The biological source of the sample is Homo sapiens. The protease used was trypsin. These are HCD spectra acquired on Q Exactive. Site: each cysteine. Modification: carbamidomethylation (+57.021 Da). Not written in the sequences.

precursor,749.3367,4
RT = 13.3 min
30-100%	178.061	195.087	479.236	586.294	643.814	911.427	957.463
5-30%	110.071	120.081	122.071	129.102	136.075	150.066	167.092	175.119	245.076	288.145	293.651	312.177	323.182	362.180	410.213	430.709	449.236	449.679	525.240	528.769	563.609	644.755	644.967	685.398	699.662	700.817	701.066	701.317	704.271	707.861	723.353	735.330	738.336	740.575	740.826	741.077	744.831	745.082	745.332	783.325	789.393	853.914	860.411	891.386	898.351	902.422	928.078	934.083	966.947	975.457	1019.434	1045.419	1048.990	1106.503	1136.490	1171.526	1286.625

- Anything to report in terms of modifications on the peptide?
  Negative.

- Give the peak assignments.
  - 195.09: b(2)
- 957.46: y(7)
- 586.29: y(4)
- 643.81: y(10)^2+
- 911.43: y(14)^2+
- 479.24: y(7)^2+
- 934.08: y(22)^3+
- 167.09: a(2)
- 110.07: imm(H)
- 175.12: y(1)
- 707.86: y(11)^2+
- 789.39: y(12)^2+
- 449.24: y(3)
- 723.35: y(5)
- 362.18: y(5)^2+
- 898.35: b(8)
- 891.39: y(21)^3+
- 853.91: y(13)^2+
- 120.08: imm(F)
- 528.77: y(8)^2+
- 312.18: y(2)
- 975.46: y(15)^2+
- 745.33: precursor-NH3^4+ 13C
- 323.18: b(3)
- 966.95: y(15)-NH3^2+
- 1048.99: y(16)^2+
- 699.66: y(16)^3+
- 745.08: precursor-NH3^4+
- 1106.50: y(17)^2+
- 701.07: y(22)^4+ 13C
- 701.32: y(22)^4+ 13C2
- 1045.42: b(9)
- 783.33: b(7)
- 449.68: b(8)^2+
- 1136.49: b(19)^2+
- 860.41: y(6)
- 293.65: y(4)^2+
- 525.24: b(5)
- 1019.43: b(17)^2+
- 902.42: y(14)-H2O^2+
- 430.71: y(6)^2+
- 1286.63: y(10)
- 744.83: precursor-H2O^4+
- 410.21: b(4)
- 644.76: b(11)^2+
- 700.82: y(22)^4+
- 136.08: imm(Y)
- 245.08: internal DE

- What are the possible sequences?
  GHKSDEEDFQDEYKTEVPHHHHHR
Assignment confidence: 99%
Lower-ranked matches: n/a